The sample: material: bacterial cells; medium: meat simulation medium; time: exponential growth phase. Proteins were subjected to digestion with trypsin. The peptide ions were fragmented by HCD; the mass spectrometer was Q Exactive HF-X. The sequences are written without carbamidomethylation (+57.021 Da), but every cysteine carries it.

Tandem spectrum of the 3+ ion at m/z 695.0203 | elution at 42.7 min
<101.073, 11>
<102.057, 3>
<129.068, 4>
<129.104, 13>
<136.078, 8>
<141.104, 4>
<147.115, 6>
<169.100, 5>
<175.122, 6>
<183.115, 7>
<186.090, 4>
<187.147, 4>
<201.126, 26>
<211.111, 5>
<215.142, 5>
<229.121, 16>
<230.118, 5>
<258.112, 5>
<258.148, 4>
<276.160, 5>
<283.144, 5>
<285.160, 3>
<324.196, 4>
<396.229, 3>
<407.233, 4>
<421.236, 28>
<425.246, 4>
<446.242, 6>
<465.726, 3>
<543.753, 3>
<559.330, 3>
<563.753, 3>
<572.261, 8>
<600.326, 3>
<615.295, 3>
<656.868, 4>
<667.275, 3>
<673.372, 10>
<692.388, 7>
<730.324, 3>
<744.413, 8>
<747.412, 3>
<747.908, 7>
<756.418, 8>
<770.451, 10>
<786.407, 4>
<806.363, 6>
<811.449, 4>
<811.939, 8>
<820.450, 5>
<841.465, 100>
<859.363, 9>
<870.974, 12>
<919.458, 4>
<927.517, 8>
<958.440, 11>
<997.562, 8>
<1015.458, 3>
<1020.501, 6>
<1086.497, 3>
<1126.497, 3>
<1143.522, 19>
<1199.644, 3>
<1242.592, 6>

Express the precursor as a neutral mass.
Neutral mass: 2082.039 Da; formula: (m/z − 1.00728) × 3.

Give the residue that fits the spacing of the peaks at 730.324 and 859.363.
The gap equals 129.039 and corresponds to glutamate (E), which has a residue mass of 129.043.

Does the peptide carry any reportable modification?
No, none to report.

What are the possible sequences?
YNSHIDEVQGVPANLAAER
Posterior probability: 99%

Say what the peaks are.
Q immonium (101.073), E immonium (102.057), Y immonium (136.078), internal PA-CO (141.104), internal PA (169.100), y1 (175.122), internal QG (186.090), internal ID-CO (201.126), internal ID (229.121), internal PAN (283.144), internal VQG (285.160), internal PANL (396.229), y8++ (421.236), y4 (446.242), b9++ (543.753), y5 (559.330), b10-NH3++ (563.753), b10++ (572.261), b5 (615.295), y6 (673.372), b6 (730.324), y7 (744.413), y8 (841.465), b7 (859.363), b8 (958.440), y10 (997.562), b9 (1086.497), b10-NH3 (1126.497), b10 (1143.522), b11 (1242.592)

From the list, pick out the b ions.
b5, b6, b7, b8, b9, b10 and b11.

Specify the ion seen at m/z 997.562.
The signal at m/z 997.562 corresponds to y10, namely the last 10 residues (GVPANLAAER), charge 1+.

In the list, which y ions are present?
y1, y4, y5, y6, y7, y8 and y10.

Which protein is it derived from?
Alcohol dehydrogenase (eutG, A0A1D2KHZ6, Brochothrix thermosphacta), residues 273 to 291.